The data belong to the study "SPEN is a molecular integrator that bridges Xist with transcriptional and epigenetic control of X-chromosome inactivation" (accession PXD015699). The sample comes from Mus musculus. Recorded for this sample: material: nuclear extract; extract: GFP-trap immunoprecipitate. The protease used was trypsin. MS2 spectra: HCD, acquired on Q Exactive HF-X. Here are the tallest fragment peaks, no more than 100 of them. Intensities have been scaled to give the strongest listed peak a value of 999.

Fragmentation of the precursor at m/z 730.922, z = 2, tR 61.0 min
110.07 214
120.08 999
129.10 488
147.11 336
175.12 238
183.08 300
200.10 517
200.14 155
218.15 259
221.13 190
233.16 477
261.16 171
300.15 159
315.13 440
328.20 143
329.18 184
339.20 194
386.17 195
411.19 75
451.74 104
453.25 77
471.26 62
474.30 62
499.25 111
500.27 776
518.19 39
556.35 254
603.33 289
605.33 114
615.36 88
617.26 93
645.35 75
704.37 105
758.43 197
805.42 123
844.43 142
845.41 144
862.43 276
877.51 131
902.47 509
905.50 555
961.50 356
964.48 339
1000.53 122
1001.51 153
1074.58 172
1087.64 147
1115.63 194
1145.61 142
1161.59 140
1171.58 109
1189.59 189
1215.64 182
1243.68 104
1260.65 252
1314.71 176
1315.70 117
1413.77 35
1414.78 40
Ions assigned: 147.11 [y1]; 218.15 [y2]; 556.35 [y5]; 645.35 [b6]; 758.43 [b7]; 905.50 [b8]; 453.25 [b8(2+)]; 1115.63 [b10]; 1243.68 [b11]; 1314.71 [b12]; 129.10 [y1-H2O]; 200.14 [y2-H2O]; 328.20 [y3-H2O]; 329.18 [y3-NH3]; 877.51 [a8]; 1087.64 [a10]; 339.20 [internal PIQ]; 120.08 [imm F]
Suggested sequence: ARGVNFLFPIQAK (99%)
PTMs: none
Elemental formula: C69H109N19O16
Calculated monoisotopic mass: 1459.8300 Da
Intensity explained: 36%
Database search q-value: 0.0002
Protein match: Nucleolar RNA helicase 2 (Ddx21, Q9JIK5)
Position in protein: 275-287
Taxon: Mus musculus
Measured neutral mass: 1459.829 Da